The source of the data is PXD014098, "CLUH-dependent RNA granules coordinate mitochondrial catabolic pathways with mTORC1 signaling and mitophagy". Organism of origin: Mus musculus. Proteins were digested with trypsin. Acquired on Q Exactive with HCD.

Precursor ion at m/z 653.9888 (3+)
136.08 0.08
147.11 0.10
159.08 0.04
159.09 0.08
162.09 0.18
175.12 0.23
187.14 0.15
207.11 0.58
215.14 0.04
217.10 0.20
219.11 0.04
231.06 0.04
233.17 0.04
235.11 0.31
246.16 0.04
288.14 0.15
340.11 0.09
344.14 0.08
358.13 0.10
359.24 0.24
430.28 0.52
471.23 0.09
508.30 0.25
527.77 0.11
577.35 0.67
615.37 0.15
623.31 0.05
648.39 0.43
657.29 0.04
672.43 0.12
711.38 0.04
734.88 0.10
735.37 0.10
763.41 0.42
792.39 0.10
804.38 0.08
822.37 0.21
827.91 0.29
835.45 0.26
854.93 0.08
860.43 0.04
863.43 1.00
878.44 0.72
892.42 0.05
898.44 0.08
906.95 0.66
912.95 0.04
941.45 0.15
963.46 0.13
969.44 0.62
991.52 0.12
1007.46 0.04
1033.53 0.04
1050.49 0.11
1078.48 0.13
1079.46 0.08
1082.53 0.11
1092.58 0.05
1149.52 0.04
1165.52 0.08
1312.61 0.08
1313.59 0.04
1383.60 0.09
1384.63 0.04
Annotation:
| m/z | ion |
|---|---|
| 159.08 | SA internal |
| 175.12 | y1 |
| 207.11 | a2 |
| 217.10 | b2-H2O |
| 219.11 | AF internal |
| 231.06 | DD internal |
| 235.11 | b2 |
| 246.16 | y2 |
| 288.14 | b3-H2O |
| 344.14 | IDD internal |
| 359.24 | y3 |
| 430.28 | y4 |
| 577.35 | y5 |
| 648.39 | y6 |
| 734.88 | y13^2 |
| 763.41 | y7 |
| 792.39 | y14^2 |
| 822.37 | b8 |
| 827.91 | y15^2 |
| 860.43 | y8-H2O |
| 863.43 | y16^2 |
| 878.44 | y8 |
| 898.44 | y17-NH3^2 |
| 906.95 | y17^2 |
| 941.45 | a9 |
| 969.44 | b9 |
| 991.52 | y9 |
| 1082.53 | b10 |
Possible sequences:
  FSAADRSSFIDDAFALAR: 99%
Calculated mass: 1958.9486 Da; Bond coverage: 15 of 17; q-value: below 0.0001; Taxon: Mus musculus; Precursor neutral mass: 1958.945 Da